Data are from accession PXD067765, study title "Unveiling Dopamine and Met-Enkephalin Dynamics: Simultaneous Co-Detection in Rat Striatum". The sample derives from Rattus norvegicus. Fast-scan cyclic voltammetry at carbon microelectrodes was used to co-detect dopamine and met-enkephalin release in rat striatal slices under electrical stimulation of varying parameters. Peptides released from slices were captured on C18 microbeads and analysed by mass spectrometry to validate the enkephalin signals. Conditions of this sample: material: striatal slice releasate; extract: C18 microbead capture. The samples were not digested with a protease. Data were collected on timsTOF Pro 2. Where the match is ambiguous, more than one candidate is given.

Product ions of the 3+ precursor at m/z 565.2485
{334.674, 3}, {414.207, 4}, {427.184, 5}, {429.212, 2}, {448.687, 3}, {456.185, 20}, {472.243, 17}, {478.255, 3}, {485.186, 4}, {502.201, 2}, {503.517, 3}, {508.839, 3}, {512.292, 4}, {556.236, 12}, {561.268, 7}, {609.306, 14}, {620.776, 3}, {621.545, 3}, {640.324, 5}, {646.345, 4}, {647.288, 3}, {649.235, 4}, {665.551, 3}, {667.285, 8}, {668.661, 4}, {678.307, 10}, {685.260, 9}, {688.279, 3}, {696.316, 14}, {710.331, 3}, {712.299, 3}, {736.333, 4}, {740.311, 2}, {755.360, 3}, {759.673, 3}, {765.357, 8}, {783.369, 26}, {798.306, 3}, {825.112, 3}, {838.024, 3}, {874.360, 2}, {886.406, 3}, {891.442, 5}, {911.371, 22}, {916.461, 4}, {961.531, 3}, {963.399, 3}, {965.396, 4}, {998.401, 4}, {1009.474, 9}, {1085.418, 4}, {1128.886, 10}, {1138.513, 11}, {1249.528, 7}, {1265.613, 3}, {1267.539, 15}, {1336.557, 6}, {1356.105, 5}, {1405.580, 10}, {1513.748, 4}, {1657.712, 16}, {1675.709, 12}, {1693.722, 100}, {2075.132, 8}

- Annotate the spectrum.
  427.18 y4, 556.24 y5 +E, 685.26 y6 +E, 911.37 y8 +PE, 456.19 y8++, 998.40 y9 +S, 1085.42 y10 +S, 472.24 b4, 609.31 b5 +H, 696.32 b6 +S, 783.37 b7 +S, 1009.47 b9 +PE, 1138.51 b10 +E, 1267.54 b11 +E, 667.29 y6-H2O, 678.31 b6-H2O, 765.36 b7-H2O, 561.27 b10-NH3++, 1249.53 b11-H2O, 1336.56 b12-H2O, 712.30 b13-H2O++, 1693.72 precursor, 485.19 int. PEEE

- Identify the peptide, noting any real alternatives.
  RVSEHSSPEEESSPH (prob. 99%)

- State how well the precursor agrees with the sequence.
  Theoretical m/z = 565.2519, thus error = -6.1 ppm.